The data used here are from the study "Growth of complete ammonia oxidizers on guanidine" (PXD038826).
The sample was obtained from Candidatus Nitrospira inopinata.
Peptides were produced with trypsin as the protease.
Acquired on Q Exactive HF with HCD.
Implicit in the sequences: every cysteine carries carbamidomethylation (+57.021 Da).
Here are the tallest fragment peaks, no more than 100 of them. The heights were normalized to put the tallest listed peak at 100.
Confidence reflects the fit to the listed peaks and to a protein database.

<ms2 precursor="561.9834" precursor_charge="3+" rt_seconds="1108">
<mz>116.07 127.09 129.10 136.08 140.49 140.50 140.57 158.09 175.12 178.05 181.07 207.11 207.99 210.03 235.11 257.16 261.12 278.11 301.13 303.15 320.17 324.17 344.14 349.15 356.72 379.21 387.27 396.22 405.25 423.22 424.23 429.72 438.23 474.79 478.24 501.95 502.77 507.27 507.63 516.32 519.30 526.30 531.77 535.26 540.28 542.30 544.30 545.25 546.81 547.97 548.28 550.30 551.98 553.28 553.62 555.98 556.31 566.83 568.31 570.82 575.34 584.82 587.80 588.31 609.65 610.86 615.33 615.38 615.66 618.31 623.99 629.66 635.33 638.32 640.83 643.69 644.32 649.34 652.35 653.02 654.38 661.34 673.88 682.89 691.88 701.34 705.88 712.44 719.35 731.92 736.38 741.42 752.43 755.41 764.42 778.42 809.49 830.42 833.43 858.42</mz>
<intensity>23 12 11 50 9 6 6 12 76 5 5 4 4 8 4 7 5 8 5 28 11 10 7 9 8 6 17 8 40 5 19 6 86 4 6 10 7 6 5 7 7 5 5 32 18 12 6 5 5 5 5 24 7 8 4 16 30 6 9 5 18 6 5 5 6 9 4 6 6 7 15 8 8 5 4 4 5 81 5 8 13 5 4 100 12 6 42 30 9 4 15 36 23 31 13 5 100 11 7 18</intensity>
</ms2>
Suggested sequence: YRGSAPSRPPVELVR, secure, 99%
Modifications: none
Share of listed intensity explained: 65%
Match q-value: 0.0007
Protein match: Membrane protein insertase YidC (yidC, A0A0S4KRP2)
Precursor neutral mass: 1682.928 Da
Residues whose order the peaks leave open: P6-S7
Annotation: 136.08 [immonium Y], 158.09 [y1-17], 175.12 [y1], 257.16 [y2-17], 303.15 [b2-17], 320.17 [b2], 356.72 [y6(2+)], 387.27 [y3], 405.25 [y7(2+)], 423.22 [internal PPVE], 429.72 [b8-17(2+)], 438.23 [b8(2+)], 474.79 [y8-17(2+)], 478.24 [b9-17(2+)], 507.27 [a5], 507.63 [y14(3+)], 516.32 [y4], 535.26 [b5], 555.98 [parent-18(3+)], 556.31 [parent-17(3+)], 566.83 [y10-17(2+)], 575.34 [y10(2+)], 584.82 [b11(2+)], 610.86 [y11(2+)], 615.38 [y5], 640.83 [b12-17(2+)], 649.34 [b12(2+)], 654.38 [y12(2+)], 673.88 [y13-18(2+)], 682.89 [y13(2+)], 701.34 [b7-18], 705.88 [b13(2+)], 712.44 [y6], 719.35 [b7], 752.43 [y14-17(2+)], 755.41 [b14(2+)], 809.49 [y7], 858.42 [b8-17]